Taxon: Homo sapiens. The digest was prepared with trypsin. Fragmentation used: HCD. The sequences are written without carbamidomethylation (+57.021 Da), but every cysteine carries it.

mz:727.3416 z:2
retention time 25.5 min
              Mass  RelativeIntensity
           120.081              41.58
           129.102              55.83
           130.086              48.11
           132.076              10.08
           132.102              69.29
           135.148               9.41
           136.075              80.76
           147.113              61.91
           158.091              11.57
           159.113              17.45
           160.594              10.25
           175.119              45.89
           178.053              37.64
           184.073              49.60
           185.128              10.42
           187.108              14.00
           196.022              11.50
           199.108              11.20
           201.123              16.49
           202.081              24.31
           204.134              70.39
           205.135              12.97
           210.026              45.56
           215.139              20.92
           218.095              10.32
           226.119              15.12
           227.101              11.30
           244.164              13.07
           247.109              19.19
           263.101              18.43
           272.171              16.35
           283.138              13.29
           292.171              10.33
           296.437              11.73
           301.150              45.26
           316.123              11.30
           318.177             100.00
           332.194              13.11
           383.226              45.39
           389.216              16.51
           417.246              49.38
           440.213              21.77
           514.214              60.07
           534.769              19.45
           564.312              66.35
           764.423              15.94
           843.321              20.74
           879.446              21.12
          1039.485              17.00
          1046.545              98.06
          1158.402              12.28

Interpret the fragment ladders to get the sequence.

For the precursor at m/z 727.3416 in charge state 2+, the neutral mass is 1452.669 Da.

y ladder from the C-terminus, baseline water + proton = 19.018:
y1 147.113: +128.095 = K
y2 204.134: +57.021 = G
y3 318.177: +114.043 = N
y4 417.246: +99.069 = V
y5 564.312: +147.066 = F
y7 764.423: +200.111 = a gap that fits L/I + S, or T + V (order open)
y8 879.446: +115.023 = D
y9 1039.485: +160.039 = C(+57.02)
How far from the last y ion to MH+? 414.19 = residues not identified by this step

With a proton (1.007) as the starting point, the b ladder from the N-terminus reads:
b2 187.108: +186.101 = a gap that fits S + V (order open)
b3 301.150: +114.042 = N

The complement of y 1039.485 lies 114.05 from b 301.150: N

From these steps alone: [186.101 Da]NNCD[200.111 Da]FVNGK.

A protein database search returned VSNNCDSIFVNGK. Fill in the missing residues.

Gap 186.101 -> VS (186.100)
Gap 200.111 -> SI (200.116)
The whole peptide comes to 1452.667 Da, against 1452.669 measured.

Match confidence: very strong, 99%
Peak identities: y1 147.113 | y2 204.134 | y3 318.177 | y4 417.246 | y5 564.312 | y7 764.423 | y8 879.446 | y9 1039.485 | b2 187.108 | b3 301.150 | y1-H2O 129.102 | y1-NH3 130.086 | b3-H2O 283.138 | a2 159.113 | int SNN 316.123 | imm F 120.081 | y2 iso1 205.135